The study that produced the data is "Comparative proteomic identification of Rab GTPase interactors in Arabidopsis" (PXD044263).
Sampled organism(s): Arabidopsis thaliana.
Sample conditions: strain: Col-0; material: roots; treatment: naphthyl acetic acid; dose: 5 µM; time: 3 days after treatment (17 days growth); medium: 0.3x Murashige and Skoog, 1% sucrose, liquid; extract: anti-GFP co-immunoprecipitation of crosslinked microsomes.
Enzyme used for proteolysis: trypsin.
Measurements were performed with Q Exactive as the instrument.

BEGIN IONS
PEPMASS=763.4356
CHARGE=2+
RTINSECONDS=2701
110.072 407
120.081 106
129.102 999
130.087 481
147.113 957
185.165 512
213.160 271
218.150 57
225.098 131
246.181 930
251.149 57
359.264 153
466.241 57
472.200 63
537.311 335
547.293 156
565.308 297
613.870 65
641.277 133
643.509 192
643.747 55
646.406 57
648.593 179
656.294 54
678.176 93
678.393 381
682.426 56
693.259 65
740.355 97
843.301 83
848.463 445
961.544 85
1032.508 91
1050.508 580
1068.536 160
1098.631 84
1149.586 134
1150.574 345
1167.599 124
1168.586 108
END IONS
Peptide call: VLQAH[Oxidation]ISDTSVIVK
Reliability: 65%
Fragment assignments: {"H immonium": 110.072, "y1-H2O": 129.102, "y1-NH3": 130.087, "y1": 147.113, "a2": 185.165, "b2": 213.160, "AH[Oxidation] internal": 225.098, "y2": 246.181, "y3": 359.264, "LQAH[Oxidation] internal": 466.241, "a5": 537.311, "b5-H2O": 547.293, "b5": 565.308, "y6": 646.406, "b6": 678.393, "y8": 848.463, "b10-H2O": 1050.508, "b10": 1068.536, "b11-H2O": 1149.586, "b11-NH3": 1150.574, "b11": 1167.599}